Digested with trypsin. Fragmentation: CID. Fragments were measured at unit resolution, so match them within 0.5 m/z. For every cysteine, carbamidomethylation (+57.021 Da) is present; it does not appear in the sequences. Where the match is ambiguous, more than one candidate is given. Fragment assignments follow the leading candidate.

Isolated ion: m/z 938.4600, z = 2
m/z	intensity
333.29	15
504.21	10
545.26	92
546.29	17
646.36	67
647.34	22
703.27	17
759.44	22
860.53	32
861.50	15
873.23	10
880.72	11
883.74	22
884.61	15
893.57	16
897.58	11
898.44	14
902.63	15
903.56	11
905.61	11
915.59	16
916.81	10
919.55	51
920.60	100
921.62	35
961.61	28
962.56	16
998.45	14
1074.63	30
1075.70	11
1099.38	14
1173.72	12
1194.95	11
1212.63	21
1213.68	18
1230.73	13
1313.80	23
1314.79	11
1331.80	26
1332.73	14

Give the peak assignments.
333.29 → y3
545.26 → y5
646.36 → y6
759.44 → y7
860.53 → y8
961.61 → y9
1074.63 → y10
1173.72 → y11
703.27 → b6
915.59 → b8
1230.73 → b11
1331.80 → b12
897.58 → b8-H2O
898.44 → b8-NH3
998.45 → b9-H2O
1212.63 → b11-H2O
1313.80 → b12-H2O
647.34 → y6 13C
861.50 → y8 13C
962.56 → y9 13C
1075.70 → y10 13C
1314.79 → b12-H2O 13C
1332.73 → b12 13C

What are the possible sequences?
LANDCEVLTTLTPDTGR [99%]

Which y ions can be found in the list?
y3, y5, y6, y7, y8, y9, y10 and y11.

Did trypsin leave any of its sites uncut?
No missed sites.

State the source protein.
26S proteasome non-ATPase regulatory subunit 4 (PSMD4, P55036), residues 54 to 70.

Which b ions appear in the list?
b6, b8, b11 and b12.